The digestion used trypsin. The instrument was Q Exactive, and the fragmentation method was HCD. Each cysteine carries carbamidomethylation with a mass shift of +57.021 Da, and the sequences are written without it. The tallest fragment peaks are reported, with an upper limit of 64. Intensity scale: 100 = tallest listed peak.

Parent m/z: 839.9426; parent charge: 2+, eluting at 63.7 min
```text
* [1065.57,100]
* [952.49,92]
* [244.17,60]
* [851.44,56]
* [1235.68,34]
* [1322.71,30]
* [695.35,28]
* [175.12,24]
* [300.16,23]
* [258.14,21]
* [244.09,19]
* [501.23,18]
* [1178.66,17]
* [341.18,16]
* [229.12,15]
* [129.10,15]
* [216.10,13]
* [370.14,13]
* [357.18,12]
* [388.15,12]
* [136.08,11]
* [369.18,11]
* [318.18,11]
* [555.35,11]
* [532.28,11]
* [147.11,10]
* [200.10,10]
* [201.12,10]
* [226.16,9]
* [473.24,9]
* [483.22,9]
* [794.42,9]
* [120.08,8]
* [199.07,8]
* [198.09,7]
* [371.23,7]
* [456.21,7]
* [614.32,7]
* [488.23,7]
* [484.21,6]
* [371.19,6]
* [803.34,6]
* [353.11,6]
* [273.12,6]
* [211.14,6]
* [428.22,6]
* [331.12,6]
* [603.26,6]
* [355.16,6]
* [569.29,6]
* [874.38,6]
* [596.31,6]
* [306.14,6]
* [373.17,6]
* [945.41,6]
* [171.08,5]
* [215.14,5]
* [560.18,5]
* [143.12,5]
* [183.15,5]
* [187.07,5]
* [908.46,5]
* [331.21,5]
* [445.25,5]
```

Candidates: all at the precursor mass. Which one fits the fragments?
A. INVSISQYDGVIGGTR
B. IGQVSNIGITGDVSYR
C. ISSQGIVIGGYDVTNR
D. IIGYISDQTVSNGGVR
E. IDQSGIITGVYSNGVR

E
Match counts for b and y ions: 1 for A, 1 for B, 3 for C, 2 for D and 16 for E.

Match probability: 99%
Explained peaks: Y immonium at 136.08 | y1 at 175.12 | internal QS-H2O at 198.09 | a2 at 201.12 | internal IT at 215.14 | internal QS at 216.10 | b2 at 229.12 | internal DQ at 244.09 | internal SGI at 258.14 | internal QSG at 273.12 | internal DQS at 331.12 | y3 at 331.21 | b3 at 357.18 | internal SGII at 371.23 | internal DQSG at 388.15 | y4-NH3 at 428.22 | y4 at 445.25 | a5 at 473.24 | b5-H2O at 483.22 | b5-NH3 at 484.21 | b5 at 501.23 | y5 at 532.28 | b6-H2O at 596.31 | b6 at 614.32 | y6 at 695.35 | y7 at 794.42 | y8 at 851.44 | y9 at 952.49 | y10 at 1065.57 | y11 at 1178.66 | y12 at 1235.68 | y13 at 1322.71